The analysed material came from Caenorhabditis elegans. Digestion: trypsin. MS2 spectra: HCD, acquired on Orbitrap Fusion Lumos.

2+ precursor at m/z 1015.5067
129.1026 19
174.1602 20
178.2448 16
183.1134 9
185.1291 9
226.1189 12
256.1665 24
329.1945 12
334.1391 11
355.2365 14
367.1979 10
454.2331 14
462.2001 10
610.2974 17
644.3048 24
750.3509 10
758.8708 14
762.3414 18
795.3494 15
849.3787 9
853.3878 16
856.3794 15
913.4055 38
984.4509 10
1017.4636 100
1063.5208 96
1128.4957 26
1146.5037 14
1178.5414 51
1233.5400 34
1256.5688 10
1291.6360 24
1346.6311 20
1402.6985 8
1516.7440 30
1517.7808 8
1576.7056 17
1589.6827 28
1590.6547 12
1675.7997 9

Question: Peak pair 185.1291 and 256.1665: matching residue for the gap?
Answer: Here the gap is 71.0374, a match for alanine (A) with its residue mass of 71.0371.

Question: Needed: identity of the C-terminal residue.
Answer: R = arginine.

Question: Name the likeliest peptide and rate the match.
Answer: AIAVVTELSEPASPC[Carbamidomethyl]GLC[Carbamidomethyl]R [almost certain]

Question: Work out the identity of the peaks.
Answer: 762.3414 is y6, 849.3787 is y7, 1017.4636 is y9, 1146.5037 is y10, 1233.5400 is y11, 1346.6311 is y12, 1576.7056 is y14, 1675.7997 is y15, 185.1291 is b2, 256.1665 is b3, 355.2365 is b4, 1128.4957 is y10-H2O
Likely interfering peptide: IGDDNPQIDPIQDFSSNR (2+), giving 610.2974 is y5, 853.3878 is y7, 1063.5208 is y9, 1178.5414 is y10, 1291.6360 is y11, 1516.7440 is y13